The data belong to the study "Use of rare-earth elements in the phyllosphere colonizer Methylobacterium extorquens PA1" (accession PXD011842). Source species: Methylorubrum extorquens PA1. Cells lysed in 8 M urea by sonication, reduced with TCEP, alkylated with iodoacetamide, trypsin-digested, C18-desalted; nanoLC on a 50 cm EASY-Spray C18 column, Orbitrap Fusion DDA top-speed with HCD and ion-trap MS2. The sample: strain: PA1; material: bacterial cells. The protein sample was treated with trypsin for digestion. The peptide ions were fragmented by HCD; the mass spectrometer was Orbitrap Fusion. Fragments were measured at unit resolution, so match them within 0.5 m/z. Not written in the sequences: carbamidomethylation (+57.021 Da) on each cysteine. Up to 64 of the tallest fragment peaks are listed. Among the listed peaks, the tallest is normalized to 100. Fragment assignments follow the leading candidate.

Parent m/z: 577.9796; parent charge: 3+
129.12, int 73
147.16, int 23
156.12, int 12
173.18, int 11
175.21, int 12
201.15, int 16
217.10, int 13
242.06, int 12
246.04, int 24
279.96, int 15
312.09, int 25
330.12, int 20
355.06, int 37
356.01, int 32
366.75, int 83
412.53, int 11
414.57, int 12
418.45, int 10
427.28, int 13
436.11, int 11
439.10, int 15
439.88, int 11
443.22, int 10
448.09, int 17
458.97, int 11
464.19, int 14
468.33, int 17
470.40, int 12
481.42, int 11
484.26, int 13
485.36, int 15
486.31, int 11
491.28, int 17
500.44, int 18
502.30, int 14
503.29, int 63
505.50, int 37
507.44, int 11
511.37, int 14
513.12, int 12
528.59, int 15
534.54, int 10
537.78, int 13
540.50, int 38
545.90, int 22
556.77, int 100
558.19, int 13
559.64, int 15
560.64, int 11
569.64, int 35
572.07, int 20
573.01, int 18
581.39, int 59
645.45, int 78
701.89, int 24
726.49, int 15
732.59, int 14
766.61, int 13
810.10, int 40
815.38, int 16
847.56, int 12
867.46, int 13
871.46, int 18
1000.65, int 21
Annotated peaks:
y(1): 175.21
y(2): 246.04
y(4): 503.29
y(6): 732.59
y(6)^2+: 366.75
y(7): 847.56
y(9)^2+: 502.30
y(10)^2+: 545.90
y(11)^2+: 581.39
y(12)^2+: 645.45
y(13)^2+: 701.89
y(14)^2+: 766.61
y(15)^2+: 810.10
y(15)^3+: 540.50
b(2): 201.15
b(3): 330.12
b(10): 1000.65
b(3)-H2O: 312.09
a(2): 173.18
b(4) or b(9)^2+: 443.22
Possible sequences:
- LSEIKASGVDTKQEAR (99%)
Formula: C72H126N22O27
Theoretical neutral mass: 1730.9163 Da
Precursor error: +0.4 ppm
Bond coverage: 12 of 15
Source protein: Adenosyl-hopene transferase HpnH (hpnH, A0A1S1P3Y7)
Residues: 367-382
Neutral mass: 1730.917 Da
Order not fixed by the main ion series: G8-V9, T11-K12, Q13-E14